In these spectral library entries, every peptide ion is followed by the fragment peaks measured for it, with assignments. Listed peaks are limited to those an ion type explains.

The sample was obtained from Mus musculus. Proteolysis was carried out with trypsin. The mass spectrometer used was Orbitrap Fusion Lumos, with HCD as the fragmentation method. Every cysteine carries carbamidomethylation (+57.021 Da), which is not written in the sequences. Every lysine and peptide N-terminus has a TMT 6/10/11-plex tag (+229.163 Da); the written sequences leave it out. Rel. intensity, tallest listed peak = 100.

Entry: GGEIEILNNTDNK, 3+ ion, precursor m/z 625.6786
228.134: 4 [internal LN]
229.093: 3 [internal NN]
230.077: 4 [internal DN]
230.170: 35 [cleaved tag]
376.276: 29 [y1]
445.261: 5 [a3]
473.256: 30 [b3]
473.292: 4 [y2-NH3]
490.319: 31 [y2]
558.345: 6 [a4]
586.340: 25 [b4]
605.346: 22 [y3]
687.387: 15 [a5]
706.391: 10 [y4]
715.382: 100 [b5]
800.471: 6 [a6]
803.412: 3 [y5-NH3]
820.436: 6 [y5]
828.466: 29 [b6]
917.455: 4 [y6-NH3]
934.479: 6 [y6]
935.481: 7 [y6 isotope]
941.550: 4 [b7]
Confidence: 0.99

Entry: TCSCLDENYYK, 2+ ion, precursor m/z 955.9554
136.076: 7 [immonium Y]
230.170: 85 [cleaved tag]
303.223: 15 [a1]
331.218: 20 [b1]
376.276: 46 [y1]
408.101: 4 [internal CSC]
463.254: 11 [a2]
491.249: 18 [b2]
539.339: 39 [y2]
550.286: 13 [a3]
578.281: 14 [b3]
702.403: 26 [y3]
710.317: 26 [a4]
720.301: 4 [b4-H2O]
738.312: 38 [b4]
799.419: 6 [y4-NH3]
816.446: 27 [y4]
823.401: 13 [a5]
851.396: 21 [b5]
927.477: 11 [y5-H2O]
928.463: 4 [y5-NH3]
945.488: 43 [y5]
946.950: 14 [precursor-H2O^2]
948.412: 4 [b6-H2O]
966.422: 100 [b6]
1043.489: 3 [y6-NH3]
1060.515: 23 [y6]
1067.470: 11 [a7]
1095.465: 39 [b7]
1173.598: 14 [y7]
1181.513: 10 [a8]
1191.497: 5 [b8-H2O]
1209.508: 61 [b8]
1333.629: 9 [y8]
1344.576: 19 [a9]
1372.570: 26 [b9]
1420.662: 13 [y9]
1507.639: 7 [a10]
1535.635: 14 [b10]
1580.692: 12 [y10]
Confidence: 0.99

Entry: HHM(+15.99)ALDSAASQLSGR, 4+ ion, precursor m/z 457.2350
158.092: 24 [y1-NH3]
175.119: 22 [y1]
198.087: 5 [internal SQ-H2O]
215.114: 12 [y2-NH3]
216.098: 12 [internal SQ]
230.170: 18 [cleaved tag]
232.140: 13 [y2]
252.648: 34 [b2^2]
271.656: 6 [y5-H2O^2]
302.146: 17 [y3-NH3]
319.173: 82 [y3]
326.166: 84 [b3^2]
339.234: 10 [a1]
361.684: 100 [b4^2]
367.229: 46 [b1]
414.246: 5 [y4-H2O]
415.230: 5 [y4-NH3]
418.226: 21 [b5^2]
432.257: 82 [y4]
475.740: 65 [b6^2]
476.293: 11 [a2]
504.288: 47 [b2]
510.250: 68 [b7-H2O^2]
519.255: 30 [b7^2]
542.304: 5 [y5-H2O]
543.288: 41 [y5-NH3]
545.769: 19 [b8-H2O^2]
554.774: 8 [b8^2]
560.315: 19 [y5]
587.325: 8 [b3-CH4SO]
629.337: 5 [y6-H2O]
630.321: 5 [y6-NH3]
647.347: 27 [y6]
651.323: 8 [b3]
658.362: 8 [b4-CH4SO]
718.383: 7 [y7]
722.359: 9 [b4]
886.471: 5 [b6-CH4SO]
Confidence: 0.99

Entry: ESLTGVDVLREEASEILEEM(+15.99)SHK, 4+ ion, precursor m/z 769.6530
230.170: 41 [cleaved tag]
257.171: 13 [y2^2]
376.276: 100 [y1]
513.334: 20 [y2]
600.366: 16 [y3]
683.404: 14 [y4-CH4SO]
717.397: 12 [b5]
779.427: 9 [b12^2]
812.447: 8 [y5-CH4SO]
814.935: 9 [b13^2]
858.457: 12 [b14^2]
922.976: 88 [b15^2]
931.494: 24 [b7]
941.485: 12 [y6-CH4SO]
979.517: 41 [b16^2]
1036.058: 9 [b17^2]
1036.562: 17 [b17^2 isotope]
1100.581: 20 [b18^2]
Confidence: 0.99

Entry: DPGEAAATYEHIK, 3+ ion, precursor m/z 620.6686
136.076: 29 [immonium Y]
155.081: 4 [internal PG]
223.155: 7 [internal HI-CO]
230.170: 21 [cleaved tag]
237.123: 6 [internal TY-CO]
249.098: 6 [internal EH-H2O]
251.150: 6 [internal HI]
265.118: 5 [internal TY]
267.109: 7 [internal EH]
284.124: 5 [internal PGE]
313.713: 29 [y3^2]
345.197: 42 [b1]
355.161: 4 [internal PGEA]
369.229: 5 [y4-H2O^2]
376.276: 100 [y1]
426.198: 4 [internal PGEAA]
430.172: 6 [internal YEH]
442.248: 3 [b2]
489.360: 83 [y2]
499.271: 11 [b3]
600.319: 7 [a4]
614.664: 4 [precursor-H2O^3]
626.418: 59 [y3]
628.314: 58 [b4]
671.357: 6 [a5]
686.323: 5 [b11^2]
699.351: 75 [b5]
737.451: 9 [y4-H2O]
742.393: 6 [a6]
755.461: 24 [y4]
758.403: 4 [y12^2]
770.388: 63 [b6]
813.431: 5 [a7]
841.425: 43 [b7]
914.478: 5 [a8]
918.524: 20 [y5]
924.462: 25 [b8-H2O]
942.472: 32 [b8]
1019.572: 13 [y6]
1077.540: 5 [a9]
1087.527: 6 [b9-H2O]
1090.610: 7 [y7]
1105.535: 8 [b9]
1206.583: 6 [a10]
1234.578: 29 [b10]
Confidence: 0.99